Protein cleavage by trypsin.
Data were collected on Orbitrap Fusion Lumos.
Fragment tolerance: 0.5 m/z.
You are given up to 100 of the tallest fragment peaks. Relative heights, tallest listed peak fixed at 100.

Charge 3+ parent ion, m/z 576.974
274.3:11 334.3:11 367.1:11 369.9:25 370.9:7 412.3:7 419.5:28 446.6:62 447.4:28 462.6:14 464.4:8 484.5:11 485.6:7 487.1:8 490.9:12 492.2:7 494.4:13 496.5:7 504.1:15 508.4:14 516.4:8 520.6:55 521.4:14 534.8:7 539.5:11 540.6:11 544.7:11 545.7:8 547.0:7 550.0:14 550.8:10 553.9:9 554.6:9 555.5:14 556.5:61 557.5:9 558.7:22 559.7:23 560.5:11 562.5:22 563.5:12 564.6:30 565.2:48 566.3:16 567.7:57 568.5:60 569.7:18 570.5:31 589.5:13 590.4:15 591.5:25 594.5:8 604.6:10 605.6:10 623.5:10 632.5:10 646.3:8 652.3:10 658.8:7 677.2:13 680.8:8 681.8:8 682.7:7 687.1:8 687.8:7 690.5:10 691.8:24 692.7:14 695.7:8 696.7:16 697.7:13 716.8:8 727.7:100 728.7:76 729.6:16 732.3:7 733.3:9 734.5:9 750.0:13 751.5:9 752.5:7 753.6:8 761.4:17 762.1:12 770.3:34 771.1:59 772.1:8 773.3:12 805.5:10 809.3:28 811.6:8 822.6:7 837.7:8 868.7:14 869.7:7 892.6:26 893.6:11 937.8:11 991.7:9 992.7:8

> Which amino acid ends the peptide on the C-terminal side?
R (arginine).

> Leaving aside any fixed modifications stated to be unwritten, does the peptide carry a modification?
No.

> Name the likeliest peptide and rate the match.
RLLHFAVSDVSDDVR, probability 0.99

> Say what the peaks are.
mz,ion
446.6,y(8)++
520.6,b(4)+ or b(9)++
419.5,b(7)++
892.6,y(8)+
591.5,y(5)+
893.6,y(8)+ isotope
274.3,y(2)+
690.5,y(6)+
605.6,y(11)++
805.5,y(7)+
991.7,y(9)+
837.7,b(7)+
496.5,y(9)++

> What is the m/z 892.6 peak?
m/z: 892.6 | Ion: y(8)+ | Description: the last 8 residues (SDVSDDVR), charge 1+

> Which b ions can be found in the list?
b7.

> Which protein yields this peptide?
26S proteasome non-ATPase regulatory subunit 1 homolog (SELMODRAFT_167705, D8R3L8), residues 599 to 613; number of other genes with the same peptide: 1.

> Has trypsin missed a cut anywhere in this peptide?
Total missed: 1 (after R1).